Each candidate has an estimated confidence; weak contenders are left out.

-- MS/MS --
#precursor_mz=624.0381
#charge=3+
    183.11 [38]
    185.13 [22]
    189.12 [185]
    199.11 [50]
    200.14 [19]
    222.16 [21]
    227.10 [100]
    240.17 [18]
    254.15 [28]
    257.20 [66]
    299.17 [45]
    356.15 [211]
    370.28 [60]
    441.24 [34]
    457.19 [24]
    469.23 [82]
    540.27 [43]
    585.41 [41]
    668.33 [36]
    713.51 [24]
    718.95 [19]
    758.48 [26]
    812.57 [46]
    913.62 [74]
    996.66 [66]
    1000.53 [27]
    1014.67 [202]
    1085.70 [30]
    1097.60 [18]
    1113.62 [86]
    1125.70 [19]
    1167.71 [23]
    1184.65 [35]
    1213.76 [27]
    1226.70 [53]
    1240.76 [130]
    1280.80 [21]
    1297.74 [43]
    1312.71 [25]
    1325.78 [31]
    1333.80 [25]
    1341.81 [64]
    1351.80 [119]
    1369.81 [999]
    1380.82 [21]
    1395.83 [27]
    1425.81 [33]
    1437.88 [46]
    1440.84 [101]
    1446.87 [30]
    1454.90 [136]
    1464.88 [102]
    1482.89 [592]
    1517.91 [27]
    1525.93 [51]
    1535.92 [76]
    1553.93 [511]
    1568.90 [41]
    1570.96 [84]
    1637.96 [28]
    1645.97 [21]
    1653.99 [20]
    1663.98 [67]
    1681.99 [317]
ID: KKISKKVTTPEEIAQVA (almost certain, 99%)
Formula: C83H148N22O26
Calculated mass: 1869.0935 Da
Precursor error: -0.6 ppm
Cleavages seen: 12 of 16
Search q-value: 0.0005
Labelled peaks: b12 = 1369.81 | b13 = 1482.89 | b14 = 1553.93 | b15 = 1681.99 | internal-PEE = 356.15 | b9 = 1014.67 | y2 = 189.12 | a13 = 1454.90 | b11 = 1240.76 | b12-H2O = 1351.80 | b13-H2O = 1464.88 | internal-PE = 227.10 | internal-PEEI = 469.23 | b14-H2O = 1535.92 | b8 = 913.62 | b15-H2O = 1663.98 | b9-H2O = 996.66 | b2 = 257.20 | a12 = 1341.81 | b3 = 370.28 | a14 = 1525.93 | internal-TP = 199.11 | b7 = 812.57 | y3-H2O = 299.17 | internal-PEEIA = 540.27 | b5 = 585.41 | internal-PEEIAQ = 668.33 | b6 = 713.51 | internal-TPEE = 457.19 | internal-IA = 185.13 | a15 = 1653.99 | b2-NH3 = 240.17

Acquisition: The sample under study is from Caenorhabditis elegans. Recorded for this sample: strain: syp-4::ha(ie29); gfp::cosa-1(meIs8); genotype: HA-tagged SYP-4, GFP-tagged COSA-1; material: meiotic nuclei from germline; time: young adult (48 hours after L1); medium: peptone-enriched nematode growth medium with E. coli OP50; treatment: bait: anti-HA antibody (SYP-4::HA); extract: anti-HA immunoprecipitation, in-gel digestion. Protein cleavage by chymotrypsin.